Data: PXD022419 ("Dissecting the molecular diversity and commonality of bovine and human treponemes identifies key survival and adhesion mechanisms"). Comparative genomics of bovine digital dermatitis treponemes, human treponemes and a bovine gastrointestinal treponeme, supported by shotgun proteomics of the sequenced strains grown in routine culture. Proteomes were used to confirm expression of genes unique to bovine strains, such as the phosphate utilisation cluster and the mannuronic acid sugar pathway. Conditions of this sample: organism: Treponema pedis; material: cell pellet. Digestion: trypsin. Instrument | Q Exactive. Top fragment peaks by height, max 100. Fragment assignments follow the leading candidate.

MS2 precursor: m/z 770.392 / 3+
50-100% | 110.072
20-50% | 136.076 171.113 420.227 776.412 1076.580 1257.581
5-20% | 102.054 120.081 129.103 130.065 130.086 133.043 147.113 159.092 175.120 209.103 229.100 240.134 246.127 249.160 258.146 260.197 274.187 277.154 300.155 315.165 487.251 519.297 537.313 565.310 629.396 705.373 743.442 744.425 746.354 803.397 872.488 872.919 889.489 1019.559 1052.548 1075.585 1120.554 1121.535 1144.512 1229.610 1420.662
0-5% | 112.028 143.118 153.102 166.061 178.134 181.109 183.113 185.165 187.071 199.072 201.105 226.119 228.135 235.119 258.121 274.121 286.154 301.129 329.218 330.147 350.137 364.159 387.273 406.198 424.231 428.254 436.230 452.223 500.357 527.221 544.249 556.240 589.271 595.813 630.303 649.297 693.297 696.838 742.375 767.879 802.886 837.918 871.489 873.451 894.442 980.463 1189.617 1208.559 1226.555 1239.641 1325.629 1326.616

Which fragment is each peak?
y1+ +K (147.113), y2+ +L (260.197), y3+ +C[Carbamidomethyl] (420.227), y4+ +V (519.297), y5+ +W (705.373), y6+ +A (776.412), y7+ +I (889.489), y8+ +Y (1052.548), y9+ +H (1189.617), y14++ (872.919), b2+ +IG (171.113), b3+ +S (258.146), b5+ +VA (428.254), b6+ +H (565.310), b9+ +PMT (894.442), b11+ +PE (1120.554), b12+ +H (1257.581), b13+ +Y (1420.662), b15++ +IA (802.886), y1-H2O+ (129.103), y1-NH3+ (130.086), b2-H2O+ (153.102), b3-H2O+ (240.134), b10-H2O++ (487.251), a2+ (143.118), a6+ (537.313), a12+ (1229.610), internal-AH-CO (181.109), internal-PM-CO (201.105), internal-AH (209.103), internal-PM (229.100), internal-HP (235.119), internal-C[Carbamidomethyl]L-CO (246.127), internal-YI-CO (249.160), internal-AW (258.121), internal-C[Carbamidomethyl]L (274.121), internal-YI (277.154), internal-WV (286.154), internal-HY (301.129), internal-GSVA (315.165), internal-PMT (330.147), internal-PEH (364.159), internal-PEHY (527.221), internal-PMTPE (556.240), immonium E (102.054), immonium H (110.072), immonium C(cam) (133.043), immonium Y (136.076), immonium W (159.092)

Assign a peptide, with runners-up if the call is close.
#1 IGSVAHPMTPEHYIAWVC[Carbamidomethyl]LK [very strong]

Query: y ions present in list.
y1, y2, y3, y4, y5, y6, y7, y8, y9 and y14.

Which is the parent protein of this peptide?
Desulfoferrodoxin/neelaredoxin (TPE_0071, S6A7S0, Treponema pedis), residues 65 to 84.